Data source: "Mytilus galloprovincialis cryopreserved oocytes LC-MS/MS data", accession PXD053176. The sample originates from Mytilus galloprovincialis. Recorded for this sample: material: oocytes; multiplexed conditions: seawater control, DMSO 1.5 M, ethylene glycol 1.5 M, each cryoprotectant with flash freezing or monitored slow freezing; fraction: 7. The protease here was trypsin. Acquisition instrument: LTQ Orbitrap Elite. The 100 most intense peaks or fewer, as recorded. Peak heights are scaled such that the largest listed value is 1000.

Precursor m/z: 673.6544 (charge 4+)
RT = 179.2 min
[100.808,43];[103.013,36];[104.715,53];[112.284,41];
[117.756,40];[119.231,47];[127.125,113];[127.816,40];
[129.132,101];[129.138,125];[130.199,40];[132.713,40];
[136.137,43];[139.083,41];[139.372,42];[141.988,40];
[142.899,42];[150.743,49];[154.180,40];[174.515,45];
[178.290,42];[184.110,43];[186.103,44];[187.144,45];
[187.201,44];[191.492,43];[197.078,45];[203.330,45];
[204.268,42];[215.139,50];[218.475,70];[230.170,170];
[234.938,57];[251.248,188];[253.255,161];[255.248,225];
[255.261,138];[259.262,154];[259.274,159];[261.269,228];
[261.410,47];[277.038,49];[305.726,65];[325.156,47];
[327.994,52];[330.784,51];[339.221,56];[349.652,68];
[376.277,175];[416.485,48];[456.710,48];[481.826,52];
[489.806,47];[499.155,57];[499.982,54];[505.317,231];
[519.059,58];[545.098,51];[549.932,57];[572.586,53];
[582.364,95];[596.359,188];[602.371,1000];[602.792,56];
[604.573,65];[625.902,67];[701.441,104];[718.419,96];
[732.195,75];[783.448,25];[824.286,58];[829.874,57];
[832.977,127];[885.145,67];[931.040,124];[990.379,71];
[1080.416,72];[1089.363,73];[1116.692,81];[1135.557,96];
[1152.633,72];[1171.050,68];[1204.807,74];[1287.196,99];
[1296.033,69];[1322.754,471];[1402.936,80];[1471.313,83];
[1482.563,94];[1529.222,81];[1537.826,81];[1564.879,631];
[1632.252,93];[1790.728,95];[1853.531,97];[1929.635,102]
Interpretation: [TMT6plex]-LYK[TMT6plex]DNVMIEVLTIVPEK[TMT6plex]
How sure: 0.99
Could also be: nothing close
Modified residues: a TMT 6/10/11-plex tag on the N-terminus, a TMT 6/10/11-plex tag on K3 and a TMT 6/10/11-plex tag on K17; Elemental formula: C116[13C]12H214N23[15N]3O33S; Theoretical neutral mass: 2690.5901 Da; Matched intensity: 38%; Bonds covered: 9 of 16; Organism: Mytilus galloprovincialis; Residues the ladder does not order: L1-D4, N5-V6, V10-I13
What each peak is: [(376.277, "y1"), (505.317, "y2"), (602.371, "y3"), (701.441, "y4"), (489.806, "b4++"), (596.359, "b6++"), (1322.754, "b7"), (718.419, "b8++"), (1564.879, "b9"), (931.040, "b12-NH3++"), (230.170, "cleaved tag"), (127.125, "reporter"), (129.132, "reporter"), (129.138, "reporter")]